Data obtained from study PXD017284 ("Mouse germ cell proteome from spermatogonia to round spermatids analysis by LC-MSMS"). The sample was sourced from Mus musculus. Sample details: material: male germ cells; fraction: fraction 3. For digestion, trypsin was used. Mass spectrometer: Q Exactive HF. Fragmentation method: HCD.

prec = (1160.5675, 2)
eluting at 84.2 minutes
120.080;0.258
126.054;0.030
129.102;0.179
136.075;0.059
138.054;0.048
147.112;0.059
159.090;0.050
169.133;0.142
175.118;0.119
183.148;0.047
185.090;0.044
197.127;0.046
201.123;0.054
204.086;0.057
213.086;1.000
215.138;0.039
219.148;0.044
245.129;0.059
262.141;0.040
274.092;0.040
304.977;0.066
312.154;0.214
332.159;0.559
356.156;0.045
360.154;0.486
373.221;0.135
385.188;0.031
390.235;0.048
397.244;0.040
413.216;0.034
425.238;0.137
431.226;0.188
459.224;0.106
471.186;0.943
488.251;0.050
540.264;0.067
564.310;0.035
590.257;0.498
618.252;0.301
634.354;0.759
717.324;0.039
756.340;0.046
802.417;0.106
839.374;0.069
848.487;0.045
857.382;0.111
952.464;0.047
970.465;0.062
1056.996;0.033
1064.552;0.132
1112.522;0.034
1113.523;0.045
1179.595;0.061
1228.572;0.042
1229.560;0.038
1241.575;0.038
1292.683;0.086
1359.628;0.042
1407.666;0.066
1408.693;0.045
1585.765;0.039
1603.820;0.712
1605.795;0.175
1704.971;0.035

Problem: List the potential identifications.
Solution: [-17.0265]-QFPDFVPVDIDTDTIPFKDK
Est. probability: 99%
Competing matches: nothing close

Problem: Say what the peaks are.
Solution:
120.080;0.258 [Imm-F]
126.054;0.030 [none]
129.102;0.179 [y1-H2O]
136.075;0.059 [none]
138.054;0.048 [none]
147.112;0.059 [y1]
159.090;0.050 [none]
169.133;0.142 [none]
175.118;0.119 [none]
183.148;0.047 [none]
185.090;0.044 [none]
197.127;0.046 [none]
201.123;0.054 [none]
204.086;0.057 [none]
213.086;1.000 [none]
215.138;0.039 [none]
219.148;0.044 [none]
245.129;0.059 [none]
262.141;0.040 [y2]
274.092;0.040 [none]
304.977;0.066 [none]
312.154;0.214 [internal PVD]
332.159;0.559 [none]
356.156;0.045 [b3]
360.154;0.486 [internal FPD]
373.221;0.135 [internal PFK]
385.188;0.031 [none]
390.235;0.048 [y3]
397.244;0.040 [none]
413.216;0.034 [none]
425.238;0.137 [internal PVDI]
431.226;0.188 [none]
459.224;0.106 [internal PDFV]
471.186;0.943 [b4]
488.251;0.050 [internal PFKD]
540.264;0.067 [internal PVDID]
564.310;0.035 [none]
590.257;0.498 [a5]
618.252;0.301 [b5]
634.354;0.759 [y5]
717.324;0.039 [b6]
756.340;0.046 [none]
802.417;0.106 [y14^2]
839.374;0.069 [none]
848.487;0.045 [y7]
857.382;0.111 [none]
952.464;0.047 [none]
970.465;0.062 [none]
1056.996;0.033 [none]
1064.552;0.132 [y9]
1112.522;0.034 [none]
1113.523;0.045 [none]
1179.595;0.061 [y10]
1228.572;0.042 [none]
1229.560;0.038 [none]
1241.575;0.038 [none]
1292.683;0.086 [y11]
1359.628;0.042 [none]
1407.666;0.066 [none]
1408.693;0.045 [none]
1585.765;0.039 [none]
1603.820;0.712 [y14]
1605.795;0.175 [none]
1704.971;0.035 [none]

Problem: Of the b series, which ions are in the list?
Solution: b3, b4, b5 and b6.

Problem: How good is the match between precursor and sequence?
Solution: Since the calculated m/z is 1160.5728, the error works out to -4.6 ppm.

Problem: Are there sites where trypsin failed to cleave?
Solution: Missed sites: 1, after K18.

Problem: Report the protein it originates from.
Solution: ATP-dependent RNA helicase DDX55 (Ddx55, Q6ZPL9), residues 470 to 489.